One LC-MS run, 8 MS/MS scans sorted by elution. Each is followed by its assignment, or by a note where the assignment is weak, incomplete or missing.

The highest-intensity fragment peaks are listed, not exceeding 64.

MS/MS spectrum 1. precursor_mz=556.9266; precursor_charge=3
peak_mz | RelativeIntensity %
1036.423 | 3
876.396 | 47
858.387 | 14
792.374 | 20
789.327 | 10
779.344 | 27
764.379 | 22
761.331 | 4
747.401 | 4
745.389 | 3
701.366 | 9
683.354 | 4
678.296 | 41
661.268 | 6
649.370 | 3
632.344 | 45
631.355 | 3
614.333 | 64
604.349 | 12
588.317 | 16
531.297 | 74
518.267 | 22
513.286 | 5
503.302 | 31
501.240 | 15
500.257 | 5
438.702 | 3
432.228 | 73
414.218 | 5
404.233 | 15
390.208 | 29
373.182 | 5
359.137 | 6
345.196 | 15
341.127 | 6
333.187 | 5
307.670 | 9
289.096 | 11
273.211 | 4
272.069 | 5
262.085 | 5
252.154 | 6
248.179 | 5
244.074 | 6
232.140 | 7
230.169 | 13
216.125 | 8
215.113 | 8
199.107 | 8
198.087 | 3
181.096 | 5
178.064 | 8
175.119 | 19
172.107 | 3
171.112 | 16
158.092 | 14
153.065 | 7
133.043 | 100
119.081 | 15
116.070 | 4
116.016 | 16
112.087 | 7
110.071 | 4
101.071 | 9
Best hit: [TMT6plex]-DSVTC[Carbamidomethyl]PTC[Carbamidomethyl]QGTGR selected as M+1
Chance of being right: 99%
Peak assignments: imm. C(cam) at 133.04 | b3+ at 531.30 | b2+ at 432.23 | b4-H2O+ at 614.33 | y8+ at 876.40 | b4+ at 632.34 | y6+ at 678.30 | a3+ at 503.30 | y4+ at 390.21 | y7+ at 779.34 | y5+ at 518.27 | a5+ at 764.38 | b5+ at 792.37 | y1+ at 175.12 | internal-PT-CO at 171.11 | b1+ at 345.20 | y5-NH3+ at 501.24 | a2+ at 404.23 | y8-H2O+ at 858.39 | y1-NH3+ at 158.09 | tag ion at 230.17 | a4+ at 604.35 | internal-C[Carbamidomethyl]Q at 289.10 | imm. Q at 101.07 | internal-PT at 199.11 | y2-NH3+ at 215.11 | imm. R-NH3 at 112.09 | y2+ at 232.14 | y6-NH3+ at 661.27 | internal-TC[Carbamidomethyl]P-H2O at 341.13 | internal-TC[Carbamidomethyl]P at 359.14 | internal-TC[Carbamidomethyl]-H2O at 244.07 | b2-H2O+ at 414.22 | internal-TC[Carbamidomethyl] at 262.09 | b3-H2O+ at 513.29 | internal-PT-H2O at 181.10 | y3+ at 333.19 | y4-NH3+ at 373.18 | y5-H2O+ at 500.26 | y7-H2O+ at 761.33 | y8++ at 438.70 | y9+ at 1036.42

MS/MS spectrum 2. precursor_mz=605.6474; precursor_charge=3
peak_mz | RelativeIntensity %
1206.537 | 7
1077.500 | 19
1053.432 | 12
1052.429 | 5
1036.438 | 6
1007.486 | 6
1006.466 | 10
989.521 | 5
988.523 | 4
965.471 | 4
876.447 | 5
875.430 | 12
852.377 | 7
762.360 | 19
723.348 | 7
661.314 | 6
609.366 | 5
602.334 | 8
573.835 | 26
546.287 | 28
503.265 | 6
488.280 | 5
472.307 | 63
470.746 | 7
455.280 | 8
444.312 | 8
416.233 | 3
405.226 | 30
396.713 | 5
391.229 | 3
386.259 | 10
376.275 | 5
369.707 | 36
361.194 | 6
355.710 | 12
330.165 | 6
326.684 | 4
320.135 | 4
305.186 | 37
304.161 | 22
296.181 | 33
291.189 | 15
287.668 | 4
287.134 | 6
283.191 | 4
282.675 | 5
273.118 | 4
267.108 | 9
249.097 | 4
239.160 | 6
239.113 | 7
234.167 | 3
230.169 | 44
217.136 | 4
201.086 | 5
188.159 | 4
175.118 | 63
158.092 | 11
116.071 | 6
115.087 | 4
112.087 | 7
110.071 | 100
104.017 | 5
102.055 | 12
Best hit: NK[TMT6plex]HEAMITDLEER
Chance of being right: 99%
Peak assignments: imm. H at 110.07 | b2+ at 472.31 | y1+ at 175.12 | tag ion at 230.17 | b3++ at 305.19 | b4++ at 369.71 | b3-H2O++ at 296.18 | b5++ at 405.23 | y4+ at 546.29 | y2+ at 304.16 | y6+ at 762.36 | imm. E at 102.06 | y1-NH3+ at 158.09 | internal-HE at 267.11 | a2+ at 444.31 | b2-NH3+ at 455.28 | b6++ at 470.75 | imm. R-NH3 at 112.09 | internal-HE-CO at 239.11 | y2-NH3+ at 287.13 | b4-NH3++ at 361.19 | internal-ITD at 330.17 | y5+ at 661.31 | b3+ at 609.37 | internal-EA at 201.09 | b5-NH3++ at 396.71 | internal-HE-H2O at 249.10

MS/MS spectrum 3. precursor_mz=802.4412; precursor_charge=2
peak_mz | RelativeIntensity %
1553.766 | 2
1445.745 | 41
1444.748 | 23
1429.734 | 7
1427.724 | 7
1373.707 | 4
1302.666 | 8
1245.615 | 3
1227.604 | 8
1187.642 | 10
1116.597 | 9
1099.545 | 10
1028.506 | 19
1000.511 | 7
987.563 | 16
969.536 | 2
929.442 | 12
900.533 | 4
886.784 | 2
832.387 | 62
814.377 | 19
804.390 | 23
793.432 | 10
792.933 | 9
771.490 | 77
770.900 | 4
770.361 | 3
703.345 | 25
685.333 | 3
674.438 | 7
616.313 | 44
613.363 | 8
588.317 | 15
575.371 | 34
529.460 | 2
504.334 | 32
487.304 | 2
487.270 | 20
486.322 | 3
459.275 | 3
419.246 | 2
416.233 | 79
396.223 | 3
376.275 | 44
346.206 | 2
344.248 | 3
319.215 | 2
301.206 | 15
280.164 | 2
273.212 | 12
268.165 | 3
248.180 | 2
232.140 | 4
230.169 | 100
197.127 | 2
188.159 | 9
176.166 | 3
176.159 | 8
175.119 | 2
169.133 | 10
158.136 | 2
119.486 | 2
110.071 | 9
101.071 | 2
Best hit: [TMT6plex]-ADAESEPVAQK[TMT6plex] selected as M+1
Chance of being right: 99%
Peak assignments: tag ion at 230.17 | b2+ at 416.23 | y5+ at 771.49 | b6+ at 832.39 | b4+ at 616.31 | y1+ at 376.28 | y3+ at 575.37 | y2+ at 504.33 | b5+ at 703.35 | a6+ at 804.39 | b3+ at 487.27 | b8+ at 1028.51 | b6-H2O+ at 814.38 | y7+ at 987.56 | a4+ at 588.32 | b1+ at 301.21 | a1+ at 273.21 | b7+ at 929.44 | y9+ at 1187.64 | b9+ at 1099.55 | internal-PV-CO at 169.13 | prec-NH3++ at 793.43 | y8+ at 1116.60 | prec-H2O++ at 792.93 | y10+ at 1302.67 | b10+ at 1227.60 | a8+ at 1000.51 | y4+ at 674.44 | y6+ at 900.53 | internal-PVAQ at 396.22 | internal-PVA at 268.17 | a3+ at 459.28 | y2-H2O+ at 486.32 | b5-H2O+ at 685.33 | internal-PV at 197.13 | y2-NH3+ at 487.30 | imm. Q at 101.07

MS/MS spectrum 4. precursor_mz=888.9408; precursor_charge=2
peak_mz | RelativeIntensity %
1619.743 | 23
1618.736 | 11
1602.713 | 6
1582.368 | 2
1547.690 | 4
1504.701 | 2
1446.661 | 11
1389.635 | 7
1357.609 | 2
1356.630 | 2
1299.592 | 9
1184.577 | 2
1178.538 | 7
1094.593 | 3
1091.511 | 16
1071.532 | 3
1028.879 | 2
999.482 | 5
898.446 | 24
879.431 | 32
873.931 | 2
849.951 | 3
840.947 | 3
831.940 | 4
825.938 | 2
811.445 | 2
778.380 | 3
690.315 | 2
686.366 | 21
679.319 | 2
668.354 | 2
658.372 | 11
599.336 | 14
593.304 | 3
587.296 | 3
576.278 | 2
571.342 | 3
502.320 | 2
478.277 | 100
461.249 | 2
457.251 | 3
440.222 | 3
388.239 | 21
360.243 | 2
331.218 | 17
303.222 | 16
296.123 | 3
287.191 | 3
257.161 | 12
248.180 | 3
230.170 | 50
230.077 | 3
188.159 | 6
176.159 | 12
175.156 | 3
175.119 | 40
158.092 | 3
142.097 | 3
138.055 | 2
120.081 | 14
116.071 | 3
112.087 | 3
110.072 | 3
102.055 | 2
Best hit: [TMT6plex]-TGPNSPDTANDGFVR
Chance of being right: 99%
Peak assignments: y4+ at 478.28 | tag ion at 230.17 | y1+ at 175.12 | y8+ at 879.43 | b7+ at 898.45 | b5+ at 686.37 | b2+ at 388.24 | b1+ at 331.22 | a1+ at 303.22 | y10+ at 1091.51 | b4+ at 599.34 | imm. F at 120.08 | y2-NH3+ at 257.16 | a5+ at 658.37 | y14+ at 1446.66 | b11+ at 1299.59 | y11+ at 1178.54 | y13+ at 1389.64 | y1-NH3+ at 158.09 | y7+ at 778.38 | a4+ at 571.34 | y5+ at 593.30 | y8++ at 440.22 | imm. R-NH3 at 112.09 | internal-ND at 230.08 | y5-NH3+ at 576.28 | y6-NH3+ at 690.32 | b12+ at 1356.63 | y4-NH3+ at 461.25 | b5-H2O+ at 668.35 | b10+ at 1184.58 | a2+ at 360.24

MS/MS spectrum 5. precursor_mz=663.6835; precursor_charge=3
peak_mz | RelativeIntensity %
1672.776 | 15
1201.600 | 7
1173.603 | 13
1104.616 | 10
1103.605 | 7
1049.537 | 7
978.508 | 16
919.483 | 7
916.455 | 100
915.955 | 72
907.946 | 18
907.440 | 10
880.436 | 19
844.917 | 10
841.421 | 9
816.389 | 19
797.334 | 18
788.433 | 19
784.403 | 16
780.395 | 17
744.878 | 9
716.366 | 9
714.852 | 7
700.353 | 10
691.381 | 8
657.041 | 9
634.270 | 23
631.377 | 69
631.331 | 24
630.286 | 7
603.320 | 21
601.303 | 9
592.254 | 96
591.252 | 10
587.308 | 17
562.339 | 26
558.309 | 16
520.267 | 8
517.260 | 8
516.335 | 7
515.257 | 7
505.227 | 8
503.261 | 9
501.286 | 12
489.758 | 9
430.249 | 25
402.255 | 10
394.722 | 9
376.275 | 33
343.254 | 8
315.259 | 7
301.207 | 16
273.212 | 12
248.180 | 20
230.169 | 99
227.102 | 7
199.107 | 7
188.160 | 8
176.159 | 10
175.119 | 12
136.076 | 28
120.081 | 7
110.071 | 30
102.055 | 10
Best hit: no reliable match

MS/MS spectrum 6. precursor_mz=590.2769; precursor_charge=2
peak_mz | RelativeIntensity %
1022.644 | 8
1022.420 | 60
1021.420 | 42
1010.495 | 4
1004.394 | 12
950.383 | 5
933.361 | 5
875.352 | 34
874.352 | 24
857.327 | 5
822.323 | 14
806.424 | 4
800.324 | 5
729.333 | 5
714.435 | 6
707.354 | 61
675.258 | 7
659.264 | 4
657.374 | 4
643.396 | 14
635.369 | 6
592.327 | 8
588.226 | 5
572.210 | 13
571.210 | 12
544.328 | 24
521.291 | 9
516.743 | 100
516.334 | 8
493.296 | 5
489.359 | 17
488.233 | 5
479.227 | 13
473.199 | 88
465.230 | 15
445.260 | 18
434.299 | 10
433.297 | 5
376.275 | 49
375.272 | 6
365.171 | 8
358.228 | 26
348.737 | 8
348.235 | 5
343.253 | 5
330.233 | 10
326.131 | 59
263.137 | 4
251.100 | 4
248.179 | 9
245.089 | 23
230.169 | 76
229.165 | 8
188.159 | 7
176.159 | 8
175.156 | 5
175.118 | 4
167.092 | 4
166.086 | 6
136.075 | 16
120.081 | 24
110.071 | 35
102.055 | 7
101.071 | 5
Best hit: [TMT6plex]-QYADVEGF with a sodium ion in place of a proton (+21.982 Da); the site is not settled
Chance of being right: 90%
Peak assignments: y4+ at 473.20 | tag ion at 230.17 | b4+ at 707.35 | b1+ at 358.23 | imm. F at 120.08 | imm. Y at 136.08 | y7+ at 822.32 | a1+ at 330.23 | b2+ at 521.29 | b3+ at 592.33 | y1+ at 166.09 | y5+ at 588.23 | imm. Q at 101.07 | a2+ at 493.30 | b5+ at 806.42 | y6+ at 659.26

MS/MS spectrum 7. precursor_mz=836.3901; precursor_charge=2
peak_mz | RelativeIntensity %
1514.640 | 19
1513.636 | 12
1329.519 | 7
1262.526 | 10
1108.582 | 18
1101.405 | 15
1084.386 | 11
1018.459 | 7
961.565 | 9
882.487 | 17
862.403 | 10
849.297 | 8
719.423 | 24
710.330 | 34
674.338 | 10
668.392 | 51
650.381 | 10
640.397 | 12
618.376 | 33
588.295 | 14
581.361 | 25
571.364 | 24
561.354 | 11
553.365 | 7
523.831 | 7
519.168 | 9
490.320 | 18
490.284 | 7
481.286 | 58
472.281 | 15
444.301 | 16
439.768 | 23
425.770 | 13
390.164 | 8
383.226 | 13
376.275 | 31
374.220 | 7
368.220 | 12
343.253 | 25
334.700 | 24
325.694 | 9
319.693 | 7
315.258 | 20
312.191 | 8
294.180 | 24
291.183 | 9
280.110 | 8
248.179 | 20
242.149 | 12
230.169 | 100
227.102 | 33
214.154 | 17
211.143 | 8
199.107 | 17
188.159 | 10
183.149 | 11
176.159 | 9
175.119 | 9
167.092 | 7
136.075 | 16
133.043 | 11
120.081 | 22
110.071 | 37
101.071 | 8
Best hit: unassigned

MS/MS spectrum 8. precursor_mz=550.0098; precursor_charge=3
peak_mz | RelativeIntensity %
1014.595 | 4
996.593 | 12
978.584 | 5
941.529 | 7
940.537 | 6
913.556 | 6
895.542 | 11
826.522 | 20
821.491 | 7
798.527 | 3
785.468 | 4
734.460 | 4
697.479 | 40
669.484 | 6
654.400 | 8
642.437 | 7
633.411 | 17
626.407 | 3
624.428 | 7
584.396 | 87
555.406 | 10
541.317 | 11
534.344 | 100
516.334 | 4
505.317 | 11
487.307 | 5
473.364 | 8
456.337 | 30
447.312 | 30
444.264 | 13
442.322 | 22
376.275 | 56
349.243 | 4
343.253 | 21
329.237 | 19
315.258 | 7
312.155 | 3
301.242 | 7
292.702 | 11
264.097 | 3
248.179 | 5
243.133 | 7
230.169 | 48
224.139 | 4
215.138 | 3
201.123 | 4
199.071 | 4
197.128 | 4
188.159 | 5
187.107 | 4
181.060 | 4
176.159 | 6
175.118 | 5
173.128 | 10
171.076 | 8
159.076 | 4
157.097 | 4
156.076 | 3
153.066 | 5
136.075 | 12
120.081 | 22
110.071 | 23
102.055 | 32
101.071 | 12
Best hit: [TMT6plex]-LLQLESTVSAK[TMT6plex] selected as M+1
Chance of being right: 99%
Peak assignments: y3+ at 534.34 | b3+ at 584.40 | y1+ at 376.28 | tag ion at 230.17 | b4+ at 697.48 | imm. E at 102.06 | y2+ at 447.31 | b2+ at 456.34 | b1+ at 343.25 | b5+ at 826.52 | y4+ at 633.41 | b7-H2O+ at 996.59 | imm. Q at 101.07 | b6-H2O+ at 895.54 | internal-TV-CO at 173.13 | a1+ at 315.26 | internal-LE at 243.13 | y6+ at 821.49 | b6+ at 913.56 | a4+ at 669.48 | y5+ at 734.46 | internal-TV at 201.12 | b7+ at 1014.60 | y3-H2O+ at 516.33 | internal-SA at 159.08 | internal-VS at 187.11 | a5+ at 798.53 | internal-LE-CO at 215.14

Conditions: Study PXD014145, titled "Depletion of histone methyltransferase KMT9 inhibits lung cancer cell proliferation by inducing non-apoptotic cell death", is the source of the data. The analysed material came from Homo sapiens. The study asks what the histone methyltransferase KMT9 does in lung cancer cells. A549 lung adenocarcinoma cells were transfected with control siRNA or siRNA against KMT9alpha (4 replicates each), and proteomes were compared by TMT multiplexing alongside RNA-Seq and functional assays. Sample details: strain: A549; material: cells; time: 3 days after transfection; medium: DMEM with 10% fetal calf serum; mixed conditions: siControl and siKMT9alpha knock-down, 4 replicates each. The peptides result from digestion with trypsin. The measurements used Q Exactive as the mass spectrometer and HCD for fragmentation.